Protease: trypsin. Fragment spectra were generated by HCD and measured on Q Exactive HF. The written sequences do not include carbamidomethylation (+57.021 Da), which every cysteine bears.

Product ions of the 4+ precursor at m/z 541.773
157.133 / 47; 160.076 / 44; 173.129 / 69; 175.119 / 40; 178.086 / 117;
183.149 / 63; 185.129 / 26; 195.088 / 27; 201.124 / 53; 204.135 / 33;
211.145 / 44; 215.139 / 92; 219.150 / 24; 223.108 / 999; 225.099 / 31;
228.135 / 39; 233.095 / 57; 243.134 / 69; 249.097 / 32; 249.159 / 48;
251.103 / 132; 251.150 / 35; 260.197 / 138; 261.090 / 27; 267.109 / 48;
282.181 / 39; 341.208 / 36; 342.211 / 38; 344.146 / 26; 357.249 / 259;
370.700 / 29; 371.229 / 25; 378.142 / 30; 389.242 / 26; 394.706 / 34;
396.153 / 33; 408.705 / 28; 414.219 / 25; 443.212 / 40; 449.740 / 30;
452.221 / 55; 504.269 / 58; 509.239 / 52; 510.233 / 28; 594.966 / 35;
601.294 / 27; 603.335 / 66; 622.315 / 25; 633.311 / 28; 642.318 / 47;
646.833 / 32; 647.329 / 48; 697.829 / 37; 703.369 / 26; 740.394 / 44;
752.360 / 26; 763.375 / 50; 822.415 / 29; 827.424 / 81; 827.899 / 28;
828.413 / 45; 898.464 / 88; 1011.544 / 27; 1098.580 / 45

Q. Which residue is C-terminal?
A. That is lysine (K).

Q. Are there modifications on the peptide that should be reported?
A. No, none.

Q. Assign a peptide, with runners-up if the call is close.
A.
1. SYLEEHLGHSIASHVDELK 99%

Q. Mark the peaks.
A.
ion	m/z
IA-28 internal	157.13
SI-28 internal	173.13
IA internal	185.13
GH internal	195.09
SI internal	201.12
LE-28 internal	215.14
a2	223.11
HS internal	225.10
b2-18	233.10
LE internal	243.13
EH-18 internal	249.10
b2	251.10
HL internal	251.15
y2	260.20
EH internal	267.11
VDE internal	344.15
y6^2+	370.70
y3-18	371.23
EEH-18 internal	378.14
y3	389.24
EEH internal	396.15
y7^2+	414.22
y8^2+	449.74
y4	504.27
LEEH internal	509.24
y5	603.34
y12^2+	646.83
y12^2+ iso1	647.33
y13^2+	703.37
y6	740.39
y7	827.42
y8	898.46
y9	1011.54
y10	1098.58

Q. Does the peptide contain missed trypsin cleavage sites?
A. No missed sites.

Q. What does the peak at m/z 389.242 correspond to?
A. The ion at m/z 389.242 is y3, corresponding to the last 3 residues (ELK), charge 1+.